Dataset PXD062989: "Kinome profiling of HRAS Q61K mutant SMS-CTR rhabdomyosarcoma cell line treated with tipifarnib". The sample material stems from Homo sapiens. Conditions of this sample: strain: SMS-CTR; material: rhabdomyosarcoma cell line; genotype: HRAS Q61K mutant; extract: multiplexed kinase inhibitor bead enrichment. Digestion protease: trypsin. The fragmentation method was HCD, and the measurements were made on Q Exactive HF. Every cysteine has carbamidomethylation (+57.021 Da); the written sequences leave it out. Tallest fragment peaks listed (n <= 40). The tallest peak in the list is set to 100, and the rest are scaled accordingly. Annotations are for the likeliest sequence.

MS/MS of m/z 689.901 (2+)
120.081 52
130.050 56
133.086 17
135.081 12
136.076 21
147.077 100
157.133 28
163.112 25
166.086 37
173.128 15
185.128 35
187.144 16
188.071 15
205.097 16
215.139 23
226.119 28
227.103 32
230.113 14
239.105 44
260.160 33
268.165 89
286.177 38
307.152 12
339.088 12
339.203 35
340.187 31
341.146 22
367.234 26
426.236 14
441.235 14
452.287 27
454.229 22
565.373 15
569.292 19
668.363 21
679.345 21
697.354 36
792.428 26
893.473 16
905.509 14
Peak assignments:
* 130.050 = y1-NH3
* 147.077 = y1
* 187.144 = a2
* 215.139 = b2
* 260.160 = y2
* 339.203 = int(LPQ)
* 341.146 = int(PEN)
* 441.235 = b4
* 452.287 = int(LPQI)
* 454.229 = int(PENL)
* 565.373 = int(PQILL)
* 668.363 = b6
* 679.345 = int(PENLPQ)
* 893.473 = b8
Proposed sequence: ITPENLPQILLQ, probability 0.99
Modifications: none | Formula: C63H107N15O19 | Monoisotopic mass: 1377.7868 Da | Observed mass: 1377.787 Da | Termini: one end was not made by the enzyme | Order not shown by the fragments: I1-T2, P3-E4, N5-L6, P7-Q8